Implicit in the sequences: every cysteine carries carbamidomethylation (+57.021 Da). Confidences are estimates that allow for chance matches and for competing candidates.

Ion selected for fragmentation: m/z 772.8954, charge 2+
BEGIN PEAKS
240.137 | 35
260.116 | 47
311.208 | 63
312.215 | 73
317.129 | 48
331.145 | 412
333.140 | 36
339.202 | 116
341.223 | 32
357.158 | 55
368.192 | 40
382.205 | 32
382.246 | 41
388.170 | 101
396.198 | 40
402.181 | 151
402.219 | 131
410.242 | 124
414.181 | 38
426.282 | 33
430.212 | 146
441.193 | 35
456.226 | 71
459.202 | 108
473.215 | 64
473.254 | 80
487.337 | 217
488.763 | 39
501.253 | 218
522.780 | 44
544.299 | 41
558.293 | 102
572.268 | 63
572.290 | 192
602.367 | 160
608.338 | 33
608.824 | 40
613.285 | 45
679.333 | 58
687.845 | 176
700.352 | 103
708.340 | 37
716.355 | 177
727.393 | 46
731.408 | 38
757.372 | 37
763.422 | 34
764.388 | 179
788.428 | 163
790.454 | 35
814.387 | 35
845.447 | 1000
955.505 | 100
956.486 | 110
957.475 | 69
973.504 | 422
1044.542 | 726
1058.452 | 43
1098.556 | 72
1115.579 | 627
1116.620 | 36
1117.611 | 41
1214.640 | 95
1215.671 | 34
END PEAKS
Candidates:
  LGCVAAQGGEDAIKR - 99%
Modified residues: only the fixed ones; Formula: C63H109N21O22S; Calculated mass: 1543.7777 Da; Precursor mass error: -0.9 ppm; Explained intensity: 77%; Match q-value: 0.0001
Annotation: 487.34: y4; 602.37: y5; 731.41: y6; 788.43: y7; 845.45: y8; 973.50: y9; 1044.54: y10; 522.78: y10^2; 1115.58: y11; 558.29: y11^2; 1214.64: y12; 687.85: y13^2; 716.36: y14^2; 331.15: b3; 430.21: b4; 501.25: b5; 572.29: b6; 700.35: b7; 757.37: b8; 814.39: b9; 1058.45: b11; 955.51: y9-18; 956.49: y9-17; 1098.56: y11-17; 679.33: y13-17^2; 402.22: a4; 473.25: a5; 764.39: prec-17^2; 317.13: int(GCV); 402.18: int(CVAA)

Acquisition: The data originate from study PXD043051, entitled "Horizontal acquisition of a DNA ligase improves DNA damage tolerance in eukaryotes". The sample originates from Adineta vaga. Sample details: material: whole animal soluble protein extract. The peptides come from proteins digested with trypsin. The instrument was timsTOF Pro.